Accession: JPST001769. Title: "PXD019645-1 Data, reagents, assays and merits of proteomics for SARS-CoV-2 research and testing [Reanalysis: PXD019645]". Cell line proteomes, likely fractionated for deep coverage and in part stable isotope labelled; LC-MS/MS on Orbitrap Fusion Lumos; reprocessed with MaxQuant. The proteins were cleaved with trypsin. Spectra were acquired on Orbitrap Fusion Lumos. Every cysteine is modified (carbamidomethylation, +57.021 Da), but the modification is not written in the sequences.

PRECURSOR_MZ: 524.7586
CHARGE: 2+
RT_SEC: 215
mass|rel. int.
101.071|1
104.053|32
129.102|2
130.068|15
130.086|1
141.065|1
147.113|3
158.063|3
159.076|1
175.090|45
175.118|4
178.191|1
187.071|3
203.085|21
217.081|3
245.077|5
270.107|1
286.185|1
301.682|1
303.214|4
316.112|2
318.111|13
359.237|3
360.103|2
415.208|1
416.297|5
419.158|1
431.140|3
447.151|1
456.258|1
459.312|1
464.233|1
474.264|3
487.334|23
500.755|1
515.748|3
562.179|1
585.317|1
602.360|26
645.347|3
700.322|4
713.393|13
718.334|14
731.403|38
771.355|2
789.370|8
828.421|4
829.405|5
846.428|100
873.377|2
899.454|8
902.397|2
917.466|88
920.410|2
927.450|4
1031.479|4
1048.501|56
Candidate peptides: {"MADEDALRK": "99%"}
Calculated mass: 1047.5019 Da; Intensity explained: 87%
What each peak is:
147.113	y1
303.214	y2
416.297	y3
487.334	y4
602.360	y5
301.682	y5++
731.403	y6
846.428	y7
917.466	y8
203.085	b2
318.111	b3
447.151	b4
562.179	b5
902.397	b8
129.102	y1-H2O
130.086	y1-NH3
286.185	y2-NH3
713.393	y6-H2O
828.421	y7-H2O
829.405	y7-NH3
415.208	y7-NH3++
899.454	y8-H2O
175.090	a2
419.158	a4
515.748	precursor-H2O++
1048.501	precursor
159.076	internal AD-CO
187.071	internal AD
217.081	internal DE-CO
245.077	internal DE
316.112	internal ADE
360.103	internal DED
431.140	internal ADED
456.258	internal DALR
104.053	immonium M